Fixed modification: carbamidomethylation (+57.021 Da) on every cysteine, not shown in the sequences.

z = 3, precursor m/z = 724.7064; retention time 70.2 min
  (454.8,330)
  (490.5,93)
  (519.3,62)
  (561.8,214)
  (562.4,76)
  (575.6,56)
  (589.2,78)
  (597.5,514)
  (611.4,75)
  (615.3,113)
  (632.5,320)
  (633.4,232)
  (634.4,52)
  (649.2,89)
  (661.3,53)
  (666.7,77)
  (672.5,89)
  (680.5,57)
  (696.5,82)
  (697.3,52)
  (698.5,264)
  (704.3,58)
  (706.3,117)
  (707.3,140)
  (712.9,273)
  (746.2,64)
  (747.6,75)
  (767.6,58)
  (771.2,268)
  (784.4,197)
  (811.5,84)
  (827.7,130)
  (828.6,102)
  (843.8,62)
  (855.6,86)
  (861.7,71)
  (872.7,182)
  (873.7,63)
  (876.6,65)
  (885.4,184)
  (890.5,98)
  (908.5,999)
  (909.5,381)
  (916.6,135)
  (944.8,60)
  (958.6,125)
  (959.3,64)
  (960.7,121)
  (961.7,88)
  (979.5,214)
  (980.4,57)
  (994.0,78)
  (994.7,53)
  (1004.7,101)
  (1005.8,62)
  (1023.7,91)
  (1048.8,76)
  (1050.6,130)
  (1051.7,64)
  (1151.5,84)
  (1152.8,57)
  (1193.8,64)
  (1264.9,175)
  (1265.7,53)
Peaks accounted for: 611.4 y5, 698.5 y6 +S, 811.5 y7 +L, 908.5 y8 +P, 454.8 y8++, 979.5 y9 +A, 490.5 y9++, 1050.6 y10 +A, 575.6 y11++ +V, 649.2 y12++ +F, 771.2 y14++ +PF, 827.7 y15++ +I, 885.4 y16++ +D, 958.6 y17++ +F, 994.0 y18++ +A, 519.3 b5, 632.5 b6 +I, 1023.7 b9 +PFF, 561.8 b10++ +V, 1193.8 b11 +A, 597.5 b11++, 1264.9 b12 +A, 680.5 y6-H2O, 615.3 b6-NH3, 672.5 b13-H2O++, 1004.7 b19-H2O++, 909.5 y8 isotope, 980.4 y9 isotope, 1051.7 y10 isotope, 1265.7 b12 isotope
Match: ANAFDIPFFVAAPLSTFDTK (confident)
Modifications: none
Chemical formula: C104H150N22O29
From protein: Methylthioribose-1-phosphate isomerase (mtnA, O31662)
Residues: 261-280
Protein's organism: Bacillus subtilis
Observed mass: 2171.097 Da
Order not shown by the fragments: A1-N2, P7-F8, T16-K20

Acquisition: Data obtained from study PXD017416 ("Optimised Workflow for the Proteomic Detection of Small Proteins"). Sample source (organism): Bacillus subtilis subsp. subtilis str. 168. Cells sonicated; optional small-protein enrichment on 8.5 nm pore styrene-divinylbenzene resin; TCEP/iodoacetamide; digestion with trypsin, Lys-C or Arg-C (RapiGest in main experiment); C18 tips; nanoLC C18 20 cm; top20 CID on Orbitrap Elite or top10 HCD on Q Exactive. Protease: trypsin. Fragmentation | CID. MS2 resolution: low (0.5 m/z tolerance).